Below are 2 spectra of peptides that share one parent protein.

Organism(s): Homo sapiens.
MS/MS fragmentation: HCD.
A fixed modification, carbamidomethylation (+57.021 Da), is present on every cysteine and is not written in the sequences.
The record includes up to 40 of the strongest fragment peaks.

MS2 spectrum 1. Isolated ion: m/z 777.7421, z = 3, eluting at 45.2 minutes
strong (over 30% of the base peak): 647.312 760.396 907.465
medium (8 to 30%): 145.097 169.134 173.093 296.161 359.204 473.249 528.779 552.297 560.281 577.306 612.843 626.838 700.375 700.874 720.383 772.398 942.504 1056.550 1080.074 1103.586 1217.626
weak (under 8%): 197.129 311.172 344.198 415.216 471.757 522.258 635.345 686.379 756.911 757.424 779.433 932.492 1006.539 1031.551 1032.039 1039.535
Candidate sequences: {"TAPPTPELHGINPVFLSSNPSR": "99%"}
Assigned peaks:
359.204 y3
473.249 y4
560.281 y5
647.312 y6
760.396 y7
907.465 y8
1006.539 y9
1103.586 y10
552.297 y10(2+)
1217.626 y11
932.492 y17(2+)
1031.551 y19(2+)
1080.074 y20(2+)
720.383 y20(3+)
173.093 b2
145.097 a2
169.134 int PV-28
197.129 int PV
296.161 int PPT
311.172 int NPV
344.198 int PVF
522.258 int PPTPE
635.345 int PPTPEL

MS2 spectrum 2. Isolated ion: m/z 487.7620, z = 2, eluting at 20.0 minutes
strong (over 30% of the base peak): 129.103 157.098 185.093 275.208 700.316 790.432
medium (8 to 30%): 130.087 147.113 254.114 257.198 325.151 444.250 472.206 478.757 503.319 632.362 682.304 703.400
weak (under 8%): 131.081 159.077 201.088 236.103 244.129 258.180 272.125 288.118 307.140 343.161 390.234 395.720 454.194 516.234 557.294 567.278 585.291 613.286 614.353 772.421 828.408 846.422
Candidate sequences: {"SPSAELDKK": "99%"}
Assigned peaks:
147.113 y1
275.208 y2
390.234 y3
503.319 y4
632.362 y5
703.400 y6
790.432 y7
395.720 y7(2+)
444.250 y8(2+)
185.093 b2
272.125 b3
343.161 b4
472.206 b5
585.291 b6
700.316 b7
828.408 b8
129.103 y1-18
130.087 y1-17
257.198 y2-18
258.180 y2-17
614.353 y5-18
772.421 y7-18
254.114 b3-18
325.151 b4-18
454.194 b5-18
567.278 b6-18
682.304 b7-18
157.098 a2
244.129 a3
557.294 a6
478.757 precursor-18(2+)
131.081 int SA-28
159.077 int SA
201.088 int AE
288.118 int SAE
613.286 int PSAELD

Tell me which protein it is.
Polyhomeotic-like protein 1 (PHC1, P78364).

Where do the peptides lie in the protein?
SPSAELDKK (786-794), TAPPTPELHGINPVFLSSNPSR (918-939).

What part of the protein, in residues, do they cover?
The sequence coverage is 31 of 1004 residues, equal to 3%.